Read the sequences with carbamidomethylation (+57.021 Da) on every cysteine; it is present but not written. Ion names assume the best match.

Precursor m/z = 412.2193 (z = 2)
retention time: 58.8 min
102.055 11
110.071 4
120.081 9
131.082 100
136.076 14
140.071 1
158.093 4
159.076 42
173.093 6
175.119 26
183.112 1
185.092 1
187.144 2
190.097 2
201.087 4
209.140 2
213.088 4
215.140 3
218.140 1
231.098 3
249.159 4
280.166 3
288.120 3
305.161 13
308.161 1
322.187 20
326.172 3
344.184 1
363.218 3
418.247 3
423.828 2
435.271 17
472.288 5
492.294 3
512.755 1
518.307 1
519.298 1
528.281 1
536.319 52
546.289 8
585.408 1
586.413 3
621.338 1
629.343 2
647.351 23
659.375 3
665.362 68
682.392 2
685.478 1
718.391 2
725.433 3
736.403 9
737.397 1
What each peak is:
  175.119 y1
  322.187 y2
  435.271 y3
  536.319 y4
  665.362 y5
  736.403 y6
  159.076 b2
  288.120 b3
  158.093 y1-NH3
  305.161 y2-NH3
  418.247 y3-NH3
  518.307 y4-H2O
  519.298 y4-NH3
  647.351 y5-H2O
  718.391 y6-H2O
  131.082 a2
  173.093 internal AE-CO
  187.144 internal TL-CO
  201.087 internal AE
  213.088 internal ET-H2O
  215.140 internal TL
  231.098 internal ET
  326.172 internal ETL-H2O
  344.184 internal ETL
  102.055 imm(E)
  120.081 imm(F)
First choice: SAETLFR - firm
PTMs: none; Molecular formula: C36H58N10O12; Calculated mass: 822.4236 Da; Precursor error: +0.6 ppm; Explained intensity: 85%; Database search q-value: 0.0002; Neutral mass: 822.424 Da; Residues whose order the peaks leave open: none

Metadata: Protein cleavage by trypsin. Spectra from Q Exactive.